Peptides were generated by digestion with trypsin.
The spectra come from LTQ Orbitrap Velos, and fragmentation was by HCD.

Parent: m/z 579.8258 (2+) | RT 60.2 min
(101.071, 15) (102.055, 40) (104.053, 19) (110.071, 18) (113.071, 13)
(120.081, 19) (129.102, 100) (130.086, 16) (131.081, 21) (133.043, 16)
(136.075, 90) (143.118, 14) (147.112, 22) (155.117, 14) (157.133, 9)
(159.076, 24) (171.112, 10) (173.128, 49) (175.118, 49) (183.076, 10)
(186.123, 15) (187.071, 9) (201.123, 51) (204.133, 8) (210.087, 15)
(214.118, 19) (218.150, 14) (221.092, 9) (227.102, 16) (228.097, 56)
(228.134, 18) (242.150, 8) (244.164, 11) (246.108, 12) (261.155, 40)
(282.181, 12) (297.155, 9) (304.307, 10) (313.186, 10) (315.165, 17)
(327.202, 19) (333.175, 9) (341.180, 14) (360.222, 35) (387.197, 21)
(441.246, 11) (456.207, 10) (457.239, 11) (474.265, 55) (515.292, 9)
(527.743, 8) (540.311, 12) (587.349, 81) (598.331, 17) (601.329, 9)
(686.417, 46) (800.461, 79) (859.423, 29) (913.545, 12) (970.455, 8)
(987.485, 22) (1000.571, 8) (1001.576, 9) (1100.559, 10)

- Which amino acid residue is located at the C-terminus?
  K = lysine.

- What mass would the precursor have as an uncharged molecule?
  It comes to 1157.637 Da, via (m/z − 1.00728) × 2.

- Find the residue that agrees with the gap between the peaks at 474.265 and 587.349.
  Gap: 113.084 | Match: leucine or isoleucine (L/I) | Residue mass: 113.084

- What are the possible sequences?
  1. ASSLNVLNVGGK (0.99)

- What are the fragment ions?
  129.102 [y1-H2O], 587.349 [y6], 800.461 [y8], 228.097 [b3-H2O], 474.265 [y5], 686.417 [y7], 261.155 [y3], 360.222 [y4], 159.076 [b2], 147.112 [y1], 131.081 [a2], 214.118 [int VGG], 327.202 [int LNV], 315.165 [int SLN], 130.086 [y1-NH3], 186.123 [y2-H2O], 341.180 [b4-H2O], 913.545 [y9], 246.108 [b3], 457.239 [y5-NH3], 441.246 [int NVLN], 456.207 [b5-NH3], 1001.576 [y10 isotope], 297.155 [int SLN-H2O], 1000.571 [y10], 204.133 [y2]
Probably mixed in: YGISSMIQSQEKPDR/3 at m/z 580.29, with 175.118 [y1], 221.092 [b2], 387.197 [y3], 515.292 [y4], 859.423 [y7], 987.485 [y8], 1100.559 [y9]